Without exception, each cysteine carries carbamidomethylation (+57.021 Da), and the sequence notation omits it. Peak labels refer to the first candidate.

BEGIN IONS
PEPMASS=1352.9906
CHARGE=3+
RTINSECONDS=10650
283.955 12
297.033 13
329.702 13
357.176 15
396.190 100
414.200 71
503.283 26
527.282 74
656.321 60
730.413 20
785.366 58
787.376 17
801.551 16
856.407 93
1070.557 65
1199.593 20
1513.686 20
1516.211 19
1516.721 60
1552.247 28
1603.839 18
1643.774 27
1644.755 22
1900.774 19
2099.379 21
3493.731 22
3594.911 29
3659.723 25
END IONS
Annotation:
y5	503.283
y7 +QV	730.413
y11	1070.557
y12 +E	1199.593
y16	1643.774
y29^2	1516.211
b4	357.176
b5 +G	414.200
b6 +L	527.282
b7 +E	656.321
b8 +E	785.366
b9 +A	856.407
b5-H2O	396.190
y29^2 iso1	1516.721
Candidates, best first:
- (ac)-AAATGLEEAVAPMGALCGLVQDFVMGQQEGPADQVAADVK (probable, 90%)
Modified residues: acetylation on the N-terminus | Error: +5.4 ppm | Bond coverage: 12 of 39 | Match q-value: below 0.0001 | Protein match: MMS19 nucleotide excision repair protein homolog (Mms19, Q9D071) | Protein positions: 2-41 | Protein's organism: Mus musculus | Observed mass: 4055.950 Da | Residues whose order the peaks leave open: A1-T4, V10-A11, P12-V24, M25-Q28, G30-D33, Q34-V35, A36-K40

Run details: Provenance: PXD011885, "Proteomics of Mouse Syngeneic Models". Material from Mus musculus was analysed. The sample: strain: EL4; tumor type: T cell lymphoma; extract: membrane-enriched fraction. Enzymatic digestion was performed using trypsin. MS instrument: Q Exactive | fragmentation: HCD.